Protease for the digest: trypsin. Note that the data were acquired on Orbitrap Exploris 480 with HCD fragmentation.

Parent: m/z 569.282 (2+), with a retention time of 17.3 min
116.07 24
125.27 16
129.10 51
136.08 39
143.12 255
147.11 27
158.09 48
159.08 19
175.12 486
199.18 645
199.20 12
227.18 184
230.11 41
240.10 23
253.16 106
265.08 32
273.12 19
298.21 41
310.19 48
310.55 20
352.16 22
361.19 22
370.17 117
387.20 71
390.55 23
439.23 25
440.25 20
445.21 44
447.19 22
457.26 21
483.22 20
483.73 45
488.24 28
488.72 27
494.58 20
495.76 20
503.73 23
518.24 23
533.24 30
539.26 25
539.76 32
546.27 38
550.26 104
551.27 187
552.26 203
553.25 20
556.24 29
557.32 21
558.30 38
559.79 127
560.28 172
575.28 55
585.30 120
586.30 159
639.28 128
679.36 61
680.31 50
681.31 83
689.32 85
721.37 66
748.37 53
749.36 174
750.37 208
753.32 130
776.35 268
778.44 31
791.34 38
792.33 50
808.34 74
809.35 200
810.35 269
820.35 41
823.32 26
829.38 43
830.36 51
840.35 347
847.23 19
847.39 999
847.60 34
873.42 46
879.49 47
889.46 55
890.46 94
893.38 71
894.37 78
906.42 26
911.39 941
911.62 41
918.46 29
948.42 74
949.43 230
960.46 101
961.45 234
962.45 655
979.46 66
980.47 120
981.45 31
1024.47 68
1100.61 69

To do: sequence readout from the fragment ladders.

The precursor appears at m/z 569.282 with charge 2+; its neutral mass is 1136.549 Da.

y ions, from the C-terminus, starting at water plus a proton (19.018):
y1 175.12: +156.10 = R
y 639.28: +464.16 = an open gap
y 753.32: +114.04 = N
y 840.35: +87.03 = S
y 911.39: +71.04 = A
y 1024.47: +113.08 = L/I
Final y -> MH+: 113.09 = L/I

The b ladder begins at 1.007 (a proton) and is read from the N-terminus:
b2 227.18: +226.17 = perhaps L/I + L/I
b3 298.21: +71.03 = A

Combined: LLASN[464.16]R. These steps give only the mass of each gap. Each L may be isoleucine.

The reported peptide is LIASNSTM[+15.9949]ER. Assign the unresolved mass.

- STM[+15.9949]E: calculated 464.158, observed 464.16
Calculated mass 1136.550 Da; observed 1136.549 Da.

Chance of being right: 99%
Annotated peaks: 175.12 [y1], 639.28 [y5], 753.32 [y6], 840.35 [y7], 911.39 [y8], 1024.47 [y9], 227.18 [b2], 298.21 [b3], 158.09 [y1-NH3], 387.20 [y3-CH4SO], 575.28 [y5-CH4SO], 689.32 [y6-CH4SO], 776.35 [y7-CH4SO], 823.32 [y7-NH3], 847.39 [y8-CH4SO], 893.38 [y8-H2O], 894.37 [y8-NH3], 447.19 [y8-H2O^2], 503.73 [y9-H2O^2], 199.18 [a2], 560.28 [precursor-H2O^2], 273.12 [internal ASN]